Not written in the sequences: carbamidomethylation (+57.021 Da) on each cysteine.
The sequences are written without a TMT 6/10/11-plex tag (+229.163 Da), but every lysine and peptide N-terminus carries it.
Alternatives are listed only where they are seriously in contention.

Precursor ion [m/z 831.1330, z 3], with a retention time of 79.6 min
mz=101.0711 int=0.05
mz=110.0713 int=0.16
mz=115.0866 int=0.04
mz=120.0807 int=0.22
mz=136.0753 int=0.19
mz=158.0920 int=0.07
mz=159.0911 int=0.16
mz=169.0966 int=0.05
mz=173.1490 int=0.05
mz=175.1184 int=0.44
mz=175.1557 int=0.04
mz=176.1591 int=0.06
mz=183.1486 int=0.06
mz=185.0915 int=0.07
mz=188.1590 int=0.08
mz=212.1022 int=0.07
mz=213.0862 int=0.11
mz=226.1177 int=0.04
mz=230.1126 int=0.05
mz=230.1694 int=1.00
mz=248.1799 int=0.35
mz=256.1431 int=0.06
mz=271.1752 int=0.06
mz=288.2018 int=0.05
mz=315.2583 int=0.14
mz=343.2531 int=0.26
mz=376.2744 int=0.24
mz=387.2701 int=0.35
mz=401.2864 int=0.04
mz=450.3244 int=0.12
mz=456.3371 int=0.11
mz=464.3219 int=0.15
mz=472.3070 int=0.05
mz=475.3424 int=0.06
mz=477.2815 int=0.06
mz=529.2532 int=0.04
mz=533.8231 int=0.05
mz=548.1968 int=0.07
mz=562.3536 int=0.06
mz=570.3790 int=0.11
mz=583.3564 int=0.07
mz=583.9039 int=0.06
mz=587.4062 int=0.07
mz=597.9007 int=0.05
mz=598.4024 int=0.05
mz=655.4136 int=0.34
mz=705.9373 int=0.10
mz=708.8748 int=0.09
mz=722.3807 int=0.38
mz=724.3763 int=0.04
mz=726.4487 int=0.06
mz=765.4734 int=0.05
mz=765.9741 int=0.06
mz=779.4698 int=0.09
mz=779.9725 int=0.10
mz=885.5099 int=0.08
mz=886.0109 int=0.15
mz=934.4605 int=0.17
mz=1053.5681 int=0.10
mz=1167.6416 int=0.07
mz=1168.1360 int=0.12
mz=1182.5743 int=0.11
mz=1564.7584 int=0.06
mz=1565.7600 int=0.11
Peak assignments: tag ion (230.17), y1 (175.12), y6 (722.38), y3 (387.27), b8++ (655.41), b1 (343.25), immonium F (120.08), immonium Y (136.08), y8 (934.46), b4++ (464.32), b12++ 13C (886.01), a1 (315.26), y10 (1182.57), b3 (570.38), PD internal (213.09), b2 (456.34), y14 13C (1565.76), b9++ (705.94), b10++ 13C (779.97), b10++ (779.47), b12++ (885.51), PDYGD internal (548.20), y1-NH3 (158.09), PD-CO internal (185.09), y14 (1564.76), y2-NH3 (271.18), y2 (288.20), b7++ 13C (598.40), b7++ (597.90), NK internal (472.31)
Best candidate: LINKPGLDTFPDYGDVLR
ID confidence: 99%
Lower-ranked matches: n/a
PTMs: only the fixed ones | Theoretical neutral mass: 2490.3888 Da | Explained intensity: 65% | Bonds covered: 12 of 17 | Neutral mass: 2490.377 Da

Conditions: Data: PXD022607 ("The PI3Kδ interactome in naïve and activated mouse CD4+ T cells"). Sample source (organism): Mus musculus. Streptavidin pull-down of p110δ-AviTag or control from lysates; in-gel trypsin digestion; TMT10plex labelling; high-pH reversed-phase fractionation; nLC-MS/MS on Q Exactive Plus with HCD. Sample details: material: CD4+ T cell blasts; extract: streptavidin affinity purification; mixed: p110δ-AviTag vs control pull-down, unstimulated vs TCR-stimulated. The protease here was trypsin. Instrument used: Q Exactive Plus. Fragmentation used: HCD.